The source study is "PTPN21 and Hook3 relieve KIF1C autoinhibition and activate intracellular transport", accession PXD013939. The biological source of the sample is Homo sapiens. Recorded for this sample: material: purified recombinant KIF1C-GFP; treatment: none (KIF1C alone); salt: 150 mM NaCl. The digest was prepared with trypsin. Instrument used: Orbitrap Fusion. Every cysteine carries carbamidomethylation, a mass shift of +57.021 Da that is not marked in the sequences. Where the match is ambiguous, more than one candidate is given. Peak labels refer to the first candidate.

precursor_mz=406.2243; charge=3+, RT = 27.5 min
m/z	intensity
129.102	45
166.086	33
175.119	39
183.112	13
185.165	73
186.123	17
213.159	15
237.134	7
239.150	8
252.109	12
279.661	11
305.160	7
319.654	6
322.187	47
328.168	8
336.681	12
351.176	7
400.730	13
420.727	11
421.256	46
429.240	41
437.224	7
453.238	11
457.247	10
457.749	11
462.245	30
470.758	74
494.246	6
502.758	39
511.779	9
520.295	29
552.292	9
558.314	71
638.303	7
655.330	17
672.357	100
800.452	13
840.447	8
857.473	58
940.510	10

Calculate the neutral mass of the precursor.
Subtract 1.00728 from the m/z and multiply the result by 3: 1215.651 Da.

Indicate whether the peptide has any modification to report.
Yes, the peptide is modified: oxidation on M3.

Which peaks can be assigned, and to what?
175.119 → y1
322.187 → y2
421.256 → y3
558.314 → y4
279.661 → y4^2
672.357 → y5
336.681 → y5^2
800.452 → y6
400.730 → y6^2
857.473 → y7
429.240 → y7^2
502.758 → y8^2
552.292 → y9^2
213.159 → b2
305.160 → y2-NH3
655.330 → y5-NH3
328.168 → y5-NH3^2
840.447 → y7-NH3
420.727 → y7-NH3^2
940.510 → y8-CH4SO
470.758 → y8-CH4SO^2
494.246 → y8-NH3^2
520.295 → y9-CH4SO^2
185.165 → a2
186.123 → GK internal
237.134 → HV internal
252.109 → NH internal
351.176 → NHV internal
437.224 → GKNH internal

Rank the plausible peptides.
IVM(ox)GKNHVFR
Est. probability: 99%

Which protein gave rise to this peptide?
Kinesin-like protein KIF1C (KIF1C, O43896), residues 587 to 596.

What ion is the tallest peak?
m/z 672.357 is due to y5, that is, the last 5 residues (NHVFR), charge 1+.

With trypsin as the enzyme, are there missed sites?
The peptide has 1, after K5.

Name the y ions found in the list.
y1, y2, y3, y4, y5, y6, y7, y8 and y9.